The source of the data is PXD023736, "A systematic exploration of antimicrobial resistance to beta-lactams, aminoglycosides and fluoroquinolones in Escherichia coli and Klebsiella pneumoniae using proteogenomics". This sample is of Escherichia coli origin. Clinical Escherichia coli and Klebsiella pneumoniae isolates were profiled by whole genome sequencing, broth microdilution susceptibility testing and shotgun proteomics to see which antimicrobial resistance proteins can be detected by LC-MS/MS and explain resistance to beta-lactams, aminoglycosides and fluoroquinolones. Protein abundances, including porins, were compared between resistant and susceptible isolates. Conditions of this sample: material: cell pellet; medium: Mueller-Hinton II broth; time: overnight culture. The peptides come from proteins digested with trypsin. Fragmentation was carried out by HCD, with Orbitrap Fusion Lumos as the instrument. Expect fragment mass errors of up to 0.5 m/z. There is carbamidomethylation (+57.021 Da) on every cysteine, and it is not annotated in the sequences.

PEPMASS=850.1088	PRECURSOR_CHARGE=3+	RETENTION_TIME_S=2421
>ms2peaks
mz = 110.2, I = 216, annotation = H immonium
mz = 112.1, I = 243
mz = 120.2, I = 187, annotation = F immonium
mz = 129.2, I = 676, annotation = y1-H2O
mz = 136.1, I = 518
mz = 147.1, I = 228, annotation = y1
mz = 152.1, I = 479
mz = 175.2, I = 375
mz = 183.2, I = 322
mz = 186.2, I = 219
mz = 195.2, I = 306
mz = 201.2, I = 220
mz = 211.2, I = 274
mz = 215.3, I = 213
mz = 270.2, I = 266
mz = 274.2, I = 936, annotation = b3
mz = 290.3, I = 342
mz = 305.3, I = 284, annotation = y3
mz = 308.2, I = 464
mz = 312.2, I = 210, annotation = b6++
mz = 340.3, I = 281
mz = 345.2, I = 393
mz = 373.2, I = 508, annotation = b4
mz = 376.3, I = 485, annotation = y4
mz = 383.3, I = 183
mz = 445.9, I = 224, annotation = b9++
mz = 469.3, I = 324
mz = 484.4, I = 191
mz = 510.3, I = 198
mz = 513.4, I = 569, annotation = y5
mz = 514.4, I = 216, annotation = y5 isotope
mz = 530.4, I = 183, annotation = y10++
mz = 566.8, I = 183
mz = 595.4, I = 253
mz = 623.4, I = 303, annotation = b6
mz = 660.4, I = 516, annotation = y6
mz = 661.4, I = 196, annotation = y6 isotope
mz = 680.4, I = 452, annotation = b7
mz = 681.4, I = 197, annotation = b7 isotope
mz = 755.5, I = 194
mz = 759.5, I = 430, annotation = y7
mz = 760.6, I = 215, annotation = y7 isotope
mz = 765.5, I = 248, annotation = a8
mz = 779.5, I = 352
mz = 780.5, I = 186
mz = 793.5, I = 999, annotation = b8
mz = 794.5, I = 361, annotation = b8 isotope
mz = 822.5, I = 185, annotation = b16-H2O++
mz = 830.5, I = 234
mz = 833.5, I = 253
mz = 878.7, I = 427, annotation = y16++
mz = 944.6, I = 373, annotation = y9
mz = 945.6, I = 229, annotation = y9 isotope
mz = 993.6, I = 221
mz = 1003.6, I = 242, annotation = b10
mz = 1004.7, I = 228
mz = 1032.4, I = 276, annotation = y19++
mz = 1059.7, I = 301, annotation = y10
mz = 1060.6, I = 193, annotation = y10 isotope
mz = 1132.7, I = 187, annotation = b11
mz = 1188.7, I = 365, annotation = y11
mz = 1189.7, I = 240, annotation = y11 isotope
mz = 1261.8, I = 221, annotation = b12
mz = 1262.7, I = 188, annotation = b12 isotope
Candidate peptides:
  TGDVIHGLPLEEVEDGKVFHAGTK | 99%
Chemical formula: C113H178N30O37
Calculated mass: 2547.2969 Da
Intensity explained: 61%
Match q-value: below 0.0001
From protein: Phosphoribosylamine--glycine ligase (purD, Q8X612)
Observed mass: 2547.305 Da